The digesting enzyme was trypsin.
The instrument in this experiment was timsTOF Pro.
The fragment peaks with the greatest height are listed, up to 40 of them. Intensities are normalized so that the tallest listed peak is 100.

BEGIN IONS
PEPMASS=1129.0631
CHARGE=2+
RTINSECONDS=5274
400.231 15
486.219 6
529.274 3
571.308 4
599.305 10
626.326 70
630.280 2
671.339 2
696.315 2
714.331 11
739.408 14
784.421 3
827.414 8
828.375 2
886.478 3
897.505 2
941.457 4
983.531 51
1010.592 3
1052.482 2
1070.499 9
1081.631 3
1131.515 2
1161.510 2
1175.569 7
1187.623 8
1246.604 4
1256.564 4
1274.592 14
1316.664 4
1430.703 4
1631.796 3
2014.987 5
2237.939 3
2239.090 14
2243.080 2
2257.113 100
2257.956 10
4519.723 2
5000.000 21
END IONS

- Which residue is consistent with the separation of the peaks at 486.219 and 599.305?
  The residue matching the gap of 113.086 is leucine or isoleucine (L/I), residue mass 113.084.

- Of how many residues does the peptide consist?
  Length: 20 residues.

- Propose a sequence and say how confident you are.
  IEQDIDLNEGFPFLPEPAGR, secure, 99%

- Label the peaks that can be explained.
  y(4) = 400.231, b(4) = 486.219, y(5) = 529.274, a(5) = 571.308, b(5) = 599.305, y(6) = 626.326, b(6)-H2O = 696.315, b(6) = 714.331, y(7) = 739.408, b(7) = 827.414, y(8) = 886.478, b(8) = 941.457, y(9) = 983.531, b(9)-H2O = 1052.482, b(9) = 1070.499, y(11) = 1187.623, a(11) = 1246.604, b(11) = 1274.592, y(12) = 1316.664, y(13) = 1430.703, b(14) = 1631.796, y(18) = 2014.987, precursor = 2257.113

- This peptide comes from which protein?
  Serine/threonine-protein phosphatase PGAM5, mitochondrial (BJG266_LOCUS13055, A0A813VXZ0, Adineta steineri), residues 157 to 176 (shared; other genes: 1).

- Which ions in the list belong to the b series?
  b4, b5, b6, b7, b8, b9, b11 and b14.

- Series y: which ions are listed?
  y4, y5, y6, y7, y8, y9, y11, y12, y13 and y18.

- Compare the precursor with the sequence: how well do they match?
  Referenced to the computed m/z of 1129.0604, the error is +2.4 ppm.